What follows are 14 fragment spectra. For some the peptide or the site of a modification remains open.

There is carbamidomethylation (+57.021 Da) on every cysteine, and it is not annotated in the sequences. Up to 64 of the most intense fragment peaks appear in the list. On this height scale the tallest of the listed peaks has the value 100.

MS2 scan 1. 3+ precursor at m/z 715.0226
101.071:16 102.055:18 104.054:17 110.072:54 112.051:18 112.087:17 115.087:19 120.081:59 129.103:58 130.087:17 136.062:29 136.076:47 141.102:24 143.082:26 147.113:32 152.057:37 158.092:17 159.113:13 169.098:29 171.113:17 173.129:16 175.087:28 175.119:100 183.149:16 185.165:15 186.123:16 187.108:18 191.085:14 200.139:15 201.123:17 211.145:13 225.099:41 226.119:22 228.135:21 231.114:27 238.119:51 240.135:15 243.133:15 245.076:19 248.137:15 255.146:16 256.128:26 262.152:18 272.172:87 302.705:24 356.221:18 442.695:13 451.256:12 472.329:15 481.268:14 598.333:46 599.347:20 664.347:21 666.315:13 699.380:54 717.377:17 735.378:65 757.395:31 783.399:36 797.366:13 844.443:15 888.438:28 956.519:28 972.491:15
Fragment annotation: y1 (175.12), y2 (272.17), b8 (735.38), immonium H (110.07), y7-98 (699.38), internal PAS-18 (238.12), y6-98 (598.33), b2 (225.10), y10-98 (956.52), internal PAS (256.13), b7 (664.35), immonium R-17 (112.09), b8-18 (717.38), y1-17 (158.09), y2-17 (255.15), b11-18 (972.49), internal AAP (240.14), y7 (797.37)
Shortlist:
  SHPASIAAPASVGSLTGSIS[+79.9663]PR | medium
  SHPASIAAPASVGSLTGS[+79.9663]ISPR | very low
Source protein: Chromatin-remodeling ATPase INO80 (crf2-1, Q872I5)
Protein's organism: Neurospora crassa

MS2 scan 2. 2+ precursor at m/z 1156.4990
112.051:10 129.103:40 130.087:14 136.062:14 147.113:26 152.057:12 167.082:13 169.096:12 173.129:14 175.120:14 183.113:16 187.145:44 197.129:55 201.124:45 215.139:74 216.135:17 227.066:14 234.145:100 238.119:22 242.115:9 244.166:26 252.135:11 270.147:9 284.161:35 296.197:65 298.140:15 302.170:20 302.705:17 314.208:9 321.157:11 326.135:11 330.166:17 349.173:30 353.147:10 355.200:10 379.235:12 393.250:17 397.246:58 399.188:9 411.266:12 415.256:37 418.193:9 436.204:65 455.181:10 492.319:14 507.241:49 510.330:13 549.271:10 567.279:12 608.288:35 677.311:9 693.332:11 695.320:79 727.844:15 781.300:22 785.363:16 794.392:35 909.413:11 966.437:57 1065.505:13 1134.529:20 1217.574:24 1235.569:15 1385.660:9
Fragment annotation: y2 (234.15), y7 (695.32), b2 (215.14), y4 (436.20), b3-18 (296.20), b4-18 (397.25), y10 (966.44), b2-18 (197.13), y5 (507.24), internal TV (201.12), a2 (187.15), y1-18 (129.10), b4 (415.26), y8 (794.39), y6 (608.29), internal TVT-18 (284.16), y3 (349.17), y1 (147.11), internal TVT (302.17), y12-98 (1134.53), y2-18 (216.14), internal TLD (330.17), internal TV-18 (183.11), y13-98 (1235.57), internal TV-28 (173.13), y1-17 (130.09), y11 (1065.51), b5-18 (510.33), internal PA (169.10), internal PAT-18 (252.14), y9 (909.41), y4-18 (418.19), y7-18 (677.31), internal PAT (270.15), b3 (314.21)
Shortlist:
  LTVTLDS[+79.9663]PATS[+79.9663]VGDVSTASDSK as its M+1 isotope | fairly high
  LTVTLDS[+79.9663]PAT[+79.9663]SVGDVSTASDSK as its M+1 isotope | very low
Mods: phosphorylation on S7 and phosphorylation on S11
Intensity explained: 74%
Source protein: Protein sip-5 (sip-5, Q7S6X4)
Protein's organism: Neurospora crassa

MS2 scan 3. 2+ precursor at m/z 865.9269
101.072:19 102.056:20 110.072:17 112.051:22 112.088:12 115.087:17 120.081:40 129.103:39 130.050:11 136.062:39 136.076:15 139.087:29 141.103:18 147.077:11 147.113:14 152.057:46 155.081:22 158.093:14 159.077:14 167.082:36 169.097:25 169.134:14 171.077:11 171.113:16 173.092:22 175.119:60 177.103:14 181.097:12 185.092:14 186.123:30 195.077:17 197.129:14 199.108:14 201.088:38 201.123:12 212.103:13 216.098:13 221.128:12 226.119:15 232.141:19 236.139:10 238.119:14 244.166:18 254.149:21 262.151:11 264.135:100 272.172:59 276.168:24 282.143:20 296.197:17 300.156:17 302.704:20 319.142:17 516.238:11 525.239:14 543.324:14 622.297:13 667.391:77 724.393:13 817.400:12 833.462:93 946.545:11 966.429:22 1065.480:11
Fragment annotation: y8-98 (833.46), y6 (667.39), y1 (175.12), b2 (201.09), a2 (173.09), b3-18 (282.14), a1 (102.06), immonium Q (101.07), y2 (232.14), b3 (300.16), y1-17 (158.09), immonium R-17 (112.09), y9-98 (946.55)
Shortlist:
  EAVATSQLPS[+79.9663]PPLQGR | low
  EAVATS[+79.9663]QLPSPPLQGR | very low
  EAVAT[+79.9663]SQLPSPPLQGR | very low

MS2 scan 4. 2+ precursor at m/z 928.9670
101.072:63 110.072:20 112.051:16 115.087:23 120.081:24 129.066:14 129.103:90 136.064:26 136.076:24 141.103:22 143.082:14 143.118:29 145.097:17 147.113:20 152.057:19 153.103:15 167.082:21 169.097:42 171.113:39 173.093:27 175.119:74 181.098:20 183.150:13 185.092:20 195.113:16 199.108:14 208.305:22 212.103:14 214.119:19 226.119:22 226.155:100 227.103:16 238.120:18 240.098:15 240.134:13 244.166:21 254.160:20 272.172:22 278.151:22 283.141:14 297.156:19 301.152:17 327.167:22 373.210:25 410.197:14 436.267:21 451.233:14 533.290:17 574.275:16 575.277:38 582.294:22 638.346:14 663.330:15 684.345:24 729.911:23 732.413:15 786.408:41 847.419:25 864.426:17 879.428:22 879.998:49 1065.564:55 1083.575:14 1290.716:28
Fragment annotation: y1 (175.12), immonium Q (101.07), y11-98 (1065.56), y8 (786.41), y13-98 (1290.72), b2 (173.09), y15-98^2 (729.91), internal PAAS (327.17), internal AQP (297.16), y11-98^2 (533.29), b3 (301.15), a2 (145.10), b3-18 (283.14), b5-18 (451.23), internal PAA (240.13)
Shortlist:
  TAQPAPKPIS[+79.9663]PAASVADR | fairly high
Mods: phosphorylation on S10
Intensity explained: 27%
Source protein: Chromodomain-helicase-DNA-binding protein 4 (crf7-1, Q7S7G9)
Protein's organism: Neurospora crassa
Specificity: one end was not made by the enzyme

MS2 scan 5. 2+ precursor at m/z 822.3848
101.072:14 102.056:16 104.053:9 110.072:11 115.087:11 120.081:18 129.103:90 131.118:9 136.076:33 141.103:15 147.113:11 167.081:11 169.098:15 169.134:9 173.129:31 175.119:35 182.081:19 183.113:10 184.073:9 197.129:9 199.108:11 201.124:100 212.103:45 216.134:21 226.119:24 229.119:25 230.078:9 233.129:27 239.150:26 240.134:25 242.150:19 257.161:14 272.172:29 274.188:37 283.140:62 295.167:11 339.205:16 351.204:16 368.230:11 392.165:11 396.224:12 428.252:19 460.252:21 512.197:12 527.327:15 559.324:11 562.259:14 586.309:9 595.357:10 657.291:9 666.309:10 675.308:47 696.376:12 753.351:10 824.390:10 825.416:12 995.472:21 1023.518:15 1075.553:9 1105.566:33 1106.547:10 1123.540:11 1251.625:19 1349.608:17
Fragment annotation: b11^2 (675.31), immonium Y (136.08), b2-18 (239.15), b2-17 (240.13), y1 (182.08), b11-98 (1251.63), b11 (1349.61), immonium E (102.06), b9-98 (1023.52), immonium Q (101.07), b2 (257.16), y2 (295.17), b5 (595.36), b11-18^2 (666.31)
Shortlist:
  KQPQLS[+79.9663]ETEIDIY | low
  KQPQLSET[+79.9663]EIDIY | very low

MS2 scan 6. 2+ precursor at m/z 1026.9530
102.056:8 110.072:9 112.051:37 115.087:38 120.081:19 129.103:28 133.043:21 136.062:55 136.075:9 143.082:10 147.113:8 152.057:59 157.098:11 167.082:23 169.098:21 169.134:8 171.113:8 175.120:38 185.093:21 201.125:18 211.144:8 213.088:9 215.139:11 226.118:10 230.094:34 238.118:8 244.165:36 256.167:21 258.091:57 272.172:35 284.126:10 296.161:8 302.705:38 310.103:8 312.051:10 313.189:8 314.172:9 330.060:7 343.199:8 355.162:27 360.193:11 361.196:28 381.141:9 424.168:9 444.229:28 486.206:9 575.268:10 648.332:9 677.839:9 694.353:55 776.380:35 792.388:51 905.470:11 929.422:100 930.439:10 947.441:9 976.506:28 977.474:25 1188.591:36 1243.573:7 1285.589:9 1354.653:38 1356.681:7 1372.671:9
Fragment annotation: y8 (792.39), a2 (115.09), y14-98 (1354.65), y1 (175.12), y12 (1188.59), y2 (272.17), y10 (976.51), parent-98^2 (977.47), b3 (256.17), immonium C(cam) (133.04), y9 (905.47), internal PDA (284.13), b2 (143.08), y6 (648.33), y14-98^2 (677.84), b4 (343.20)
Shortlist:
  AALSPCPS[+79.9663]PDALGSSTSTPR as its M+1 isotope | fairly high
Mods: phosphorylation on S8
Intensity explained: 28%
Source protein: Uncharacterized protein (NCU01491, Q1K4Q5)
Protein's organism: Neurospora crassa

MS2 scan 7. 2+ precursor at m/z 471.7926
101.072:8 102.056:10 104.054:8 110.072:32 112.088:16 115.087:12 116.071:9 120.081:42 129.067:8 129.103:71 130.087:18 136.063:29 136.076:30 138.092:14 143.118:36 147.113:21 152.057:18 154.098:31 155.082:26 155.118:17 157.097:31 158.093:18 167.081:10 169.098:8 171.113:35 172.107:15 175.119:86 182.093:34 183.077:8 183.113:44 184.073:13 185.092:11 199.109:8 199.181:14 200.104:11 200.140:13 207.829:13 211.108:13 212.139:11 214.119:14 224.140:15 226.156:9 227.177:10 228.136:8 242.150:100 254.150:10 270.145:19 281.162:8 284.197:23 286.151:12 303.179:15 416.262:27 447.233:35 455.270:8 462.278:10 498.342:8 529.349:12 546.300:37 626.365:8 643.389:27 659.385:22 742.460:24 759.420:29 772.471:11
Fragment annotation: y1 (175.12), y6 (546.30), a2 (143.12), b2 (171.11), y5 (447.23), b3 (284.20), y7 (659.39), y1-17 (158.09), immonium R-17 (112.09), internal VGG (214.12), y8 (772.47)
Shortlist:
  AVILVGGASR | medium

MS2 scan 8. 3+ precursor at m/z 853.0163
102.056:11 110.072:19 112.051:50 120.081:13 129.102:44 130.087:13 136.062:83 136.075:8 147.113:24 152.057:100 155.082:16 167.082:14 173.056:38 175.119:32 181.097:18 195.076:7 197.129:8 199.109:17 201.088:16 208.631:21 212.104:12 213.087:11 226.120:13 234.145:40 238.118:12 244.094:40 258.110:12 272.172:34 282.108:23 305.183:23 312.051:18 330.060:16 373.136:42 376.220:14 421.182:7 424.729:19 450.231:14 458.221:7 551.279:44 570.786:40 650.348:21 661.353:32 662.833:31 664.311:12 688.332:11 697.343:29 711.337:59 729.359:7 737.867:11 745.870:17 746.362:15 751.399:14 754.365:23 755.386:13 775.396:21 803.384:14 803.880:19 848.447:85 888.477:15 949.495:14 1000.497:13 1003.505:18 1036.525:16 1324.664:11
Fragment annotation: y8 (848.45), y5 (551.28), b4 (373.14), b3 (244.09), b2 (173.06), y1 (175.12), y6 (650.35), y8^2 (424.73), y10 (1036.53), y9 (949.50), y4 (450.23), y7 (751.40), internal PGG (212.10), internal GAE (258.11), immonium E (102.06), y16-98^2 (737.87)
Shortlist:
  DGAEIETST[+79.9663]PGGS[+79.9663]GTSTPTVTSSTR as its M+1 isotope | very low
  DGAEIETST[+79.9663]PGGSGT[+79.9663]STPTVTSSTR as its M+1 isotope | very low
  DGAEIET[+79.9663]STPGGS[+79.9663]GTSTPTVTSSTR as its M+1 isotope | very low
  DGAEIET[+79.9663]STPGGSGT[+79.9663]STPTVTSSTR as its M+1 isotope | very low

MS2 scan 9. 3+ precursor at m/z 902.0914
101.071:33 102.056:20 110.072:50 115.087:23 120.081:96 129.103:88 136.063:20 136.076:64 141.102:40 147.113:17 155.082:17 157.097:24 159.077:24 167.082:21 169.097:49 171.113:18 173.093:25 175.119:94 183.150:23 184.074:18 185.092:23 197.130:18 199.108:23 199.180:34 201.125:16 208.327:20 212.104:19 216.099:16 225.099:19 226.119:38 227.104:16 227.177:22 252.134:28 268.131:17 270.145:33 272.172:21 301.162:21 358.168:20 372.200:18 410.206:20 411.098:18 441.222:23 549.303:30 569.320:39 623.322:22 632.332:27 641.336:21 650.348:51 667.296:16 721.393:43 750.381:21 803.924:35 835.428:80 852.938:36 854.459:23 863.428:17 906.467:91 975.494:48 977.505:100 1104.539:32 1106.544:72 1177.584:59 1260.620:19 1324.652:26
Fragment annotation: y10 (977.51), immonium F (120.08), y1 (175.12), y9 (906.47), y8 (835.43), y11 (1106.54), y12 (1177.58), y6 (650.35), internal PA (169.10), y7 (721.39), internal PA-28 (141.10), b6-98 (569.32), internal TPA (270.15), y5 (549.30), internal TPA-18 (252.13), y6-18 (632.33), y13 (1324.65), internal AT (173.09), internal TG (159.08), internal PS-28 (157.10), internal PS (185.09), b5-98 (441.22), internal TP (199.11), b16-98^2 (750.38), internal PS-18 (167.08), b3 (301.16), b14-98^2 (641.34), immonium E (102.06), b4 (372.20), internal TP-28 (171.11), internal AT-18 (155.08), b6 (667.30)
Shortlist:
  SGRAS[+79.9663]KPSTPATGTFAEAANATTTTAR as its M+1 isotope | medium
  SGRASKPST[+79.9663]PATGTFAEAANATTTTAR as its M+1 isotope | very low
Source protein: Chromatin modification-related protein (NCU03461, Q7RWJ4)
Protein's organism: Neurospora crassa

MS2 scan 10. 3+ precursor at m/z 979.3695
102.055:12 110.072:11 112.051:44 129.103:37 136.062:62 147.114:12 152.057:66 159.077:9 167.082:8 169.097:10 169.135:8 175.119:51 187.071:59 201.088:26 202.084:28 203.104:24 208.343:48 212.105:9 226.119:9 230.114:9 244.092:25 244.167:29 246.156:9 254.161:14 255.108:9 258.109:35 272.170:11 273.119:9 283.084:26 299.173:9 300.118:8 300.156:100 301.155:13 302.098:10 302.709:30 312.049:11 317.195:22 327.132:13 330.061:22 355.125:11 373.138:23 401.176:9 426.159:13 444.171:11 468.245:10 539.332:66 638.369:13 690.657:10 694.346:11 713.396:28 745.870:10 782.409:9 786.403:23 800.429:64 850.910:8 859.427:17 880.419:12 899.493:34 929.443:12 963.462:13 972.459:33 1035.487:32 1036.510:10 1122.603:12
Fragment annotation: y8 (800.43), b2 (187.07), y1 (175.12), internal GEA (258.11), y9 (899.49), internal GSG (202.08), y7 (713.40), b3 (244.09), b4 (373.14), y3 (317.20), y6-18 (638.37), b5-18 (426.16), immonium E (102.06), b5 (444.17), immonium H (110.07), b4-18 (355.13), internal DGE (302.10), y16-98^2 (745.87), a2 (159.08), y2 (246.16), y8-18 (782.41)
Shortlist:
  ADGEAEGS[+79.9663]PESS[+79.9663]ASGSGPS[+79.9663]HVSGPEIAAR | very low
  ADGEAEGS[+79.9663]PESS[+79.9663]ASGS[+79.9663]GPSHVSGPEIAAR | very low
  ADGEAEGS[+79.9663]PES[+79.9663]SASGSGPS[+79.9663]HVSGPEIAAR | very low
  ADGEAEGS[+79.9663]PES[+79.9663]SASGS[+79.9663]GPSHVSGPEIAAR | very low

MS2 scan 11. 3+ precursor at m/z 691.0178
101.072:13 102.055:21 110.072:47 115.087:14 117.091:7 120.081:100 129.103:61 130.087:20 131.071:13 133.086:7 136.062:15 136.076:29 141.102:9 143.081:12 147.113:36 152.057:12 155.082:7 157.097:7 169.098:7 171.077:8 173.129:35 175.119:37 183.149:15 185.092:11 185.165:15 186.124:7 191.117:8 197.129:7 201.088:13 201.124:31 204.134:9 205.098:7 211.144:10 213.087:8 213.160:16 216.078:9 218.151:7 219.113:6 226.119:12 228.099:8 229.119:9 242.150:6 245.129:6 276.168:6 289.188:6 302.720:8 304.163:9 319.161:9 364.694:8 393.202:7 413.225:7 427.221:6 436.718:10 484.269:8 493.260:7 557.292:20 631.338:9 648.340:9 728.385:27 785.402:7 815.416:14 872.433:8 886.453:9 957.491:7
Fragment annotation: immonium F (120.08), immonium H (110.07), y1 (175.12), y6 (728.39), immonium E (102.06), a2 (183.15), y7 (815.42), b2 (211.14), y8 (886.45), y6^2 (364.69), y3 (413.23), y9 (957.49), internal PSIE (427.22), y2 (276.17)
Shortlist:
  LPSIEEVGSAEAASPFAHTR as its M+2 isotope | high
Mods: none
Intensity explained: 33%
Source protein: Mannose-1-phosphate guanyltransferase (NCU03548, Q1K4M0)
Protein's organism: Neurospora crassa

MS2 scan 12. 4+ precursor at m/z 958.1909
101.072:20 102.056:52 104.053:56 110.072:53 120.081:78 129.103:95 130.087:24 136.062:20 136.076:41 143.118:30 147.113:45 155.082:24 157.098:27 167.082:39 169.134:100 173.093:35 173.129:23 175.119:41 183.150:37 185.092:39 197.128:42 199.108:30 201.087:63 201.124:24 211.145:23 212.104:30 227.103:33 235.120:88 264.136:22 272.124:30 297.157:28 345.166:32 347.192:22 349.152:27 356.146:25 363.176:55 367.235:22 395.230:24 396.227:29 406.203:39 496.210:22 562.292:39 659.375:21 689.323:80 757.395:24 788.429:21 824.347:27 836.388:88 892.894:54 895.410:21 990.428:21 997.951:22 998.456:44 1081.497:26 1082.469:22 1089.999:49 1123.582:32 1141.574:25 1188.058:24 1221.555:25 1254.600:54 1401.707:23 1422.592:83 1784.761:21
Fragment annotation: y8 (836.39), y13 (1422.59), y7 (689.32), immonium F (120.08), immonium M (104.05), internal PHQ (363.18), b11-98 (1254.60), y16^2 (892.89), immonium H (110.07), immonium E (102.06), y20^2 (1090.00), y18^2 isotope (998.46), y1 (175.12), y4 (406.20), b10-98^2 (562.29), b10-98 (1123.58), y7^2 (345.17), b4-98 (396.23), b3-98 (297.16), y20-17^2 (1081.50), b10 (1221.56), internal TPVP (395.23), y22^2 (1188.06), y10 (1082.47), y18^2 (997.95), y16 (1784.76), immonium Q (101.07)
Shortlist:
  S[+79.9663]LNVVRDEVEMTPVPSPLPHQPNEMDFPGEGSSR as its M+2 isotope | fairly high
Mods: phosphorylation on S1
Intensity explained: 48%
Source protein: Phospholipid-transporting ATPase (NCU07443, Q7SF11)
Protein's organism: Neurospora crassa

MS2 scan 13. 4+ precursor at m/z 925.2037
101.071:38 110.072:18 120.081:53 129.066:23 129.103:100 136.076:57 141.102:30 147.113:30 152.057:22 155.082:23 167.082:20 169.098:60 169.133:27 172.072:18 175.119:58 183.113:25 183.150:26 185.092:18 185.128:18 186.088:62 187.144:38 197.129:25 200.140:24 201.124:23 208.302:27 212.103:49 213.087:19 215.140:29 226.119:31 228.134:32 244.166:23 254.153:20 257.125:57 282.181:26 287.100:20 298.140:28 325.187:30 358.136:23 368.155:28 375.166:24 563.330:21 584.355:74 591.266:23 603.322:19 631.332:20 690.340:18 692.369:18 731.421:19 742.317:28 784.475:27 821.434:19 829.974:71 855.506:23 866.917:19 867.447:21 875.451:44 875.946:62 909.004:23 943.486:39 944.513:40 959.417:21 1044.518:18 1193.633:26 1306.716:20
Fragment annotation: y1-18 (129.10), y5 (584.36), y16^2 (829.97), y19^2 (944.51), immonium Q (101.07), b2 (228.13), y1 (147.11), internal PAE (298.14), y7 (784.48), y11 (1193.63), internal PAL (282.18), a2 (200.14), y2 (244.17), internal NGDA (358.14), y8 (855.51), y18^2 (909.00), internal NGD (287.10), y12 (1306.72), immonium H (110.07)
Shortlist:
  INGDAPS[+79.9663]RPQT[+79.9663]PAETLASAPALALNSHASLPSRPK as its M+2 isotope | medium
  INGDAPSRPQT[+79.9663]PAET[+79.9663]LASAPALALNSHASLPSRPK as its M+2 isotope | very low
  INGDAPS[+79.9663]RPQTPAET[+79.9663]LASAPALALNSHASLPSRPK as its M+2 isotope | very low
Source protein: SCD domain-containing protein (NCU01247, Q7RVT5)
Protein's organism: Neurospora crassa

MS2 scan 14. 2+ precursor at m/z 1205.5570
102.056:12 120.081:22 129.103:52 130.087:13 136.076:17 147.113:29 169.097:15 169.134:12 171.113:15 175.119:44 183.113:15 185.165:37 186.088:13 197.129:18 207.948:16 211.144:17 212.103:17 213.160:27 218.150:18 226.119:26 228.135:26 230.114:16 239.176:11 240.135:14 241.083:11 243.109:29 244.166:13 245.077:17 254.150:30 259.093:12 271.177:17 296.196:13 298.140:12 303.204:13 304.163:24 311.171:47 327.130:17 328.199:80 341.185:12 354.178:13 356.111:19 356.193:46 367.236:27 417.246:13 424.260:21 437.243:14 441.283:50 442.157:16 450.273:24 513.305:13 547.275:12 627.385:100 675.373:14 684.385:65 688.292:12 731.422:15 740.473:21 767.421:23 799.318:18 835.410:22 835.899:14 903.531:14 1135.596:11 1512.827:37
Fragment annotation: y5 (627.39), y1 (175.12), y12 (1512.83), y2 (304.16), y6 (740.47), b9-98 (799.32), immonium Y (136.08), b3-98 (212.10), internal AAS (230.11), y7 (903.53), internal QPQ (354.18), y4-17 (513.31), y3 (417.25), immonium E (102.06)
Shortlist:
  S[+79.9663]AAASEDGQPQQQQYLPLIER as its M+1 isotope | low
  SAAAS[+79.9663]EDGQPQQQQYLPLIER as its M+1 isotope | low
Source protein: Protein transporter sec72 (NCU07658, Q7SAX4)
Protein's organism: Neurospora crassa

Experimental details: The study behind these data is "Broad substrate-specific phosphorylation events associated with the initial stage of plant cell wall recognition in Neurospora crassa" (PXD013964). The material is from Neurospora crassa. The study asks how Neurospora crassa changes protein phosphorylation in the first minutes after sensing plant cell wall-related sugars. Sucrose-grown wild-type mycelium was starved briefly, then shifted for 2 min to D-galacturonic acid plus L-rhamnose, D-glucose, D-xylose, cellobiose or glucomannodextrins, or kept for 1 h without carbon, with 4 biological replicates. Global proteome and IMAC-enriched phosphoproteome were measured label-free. Protease: trypsin. Instrument = Q Exactive.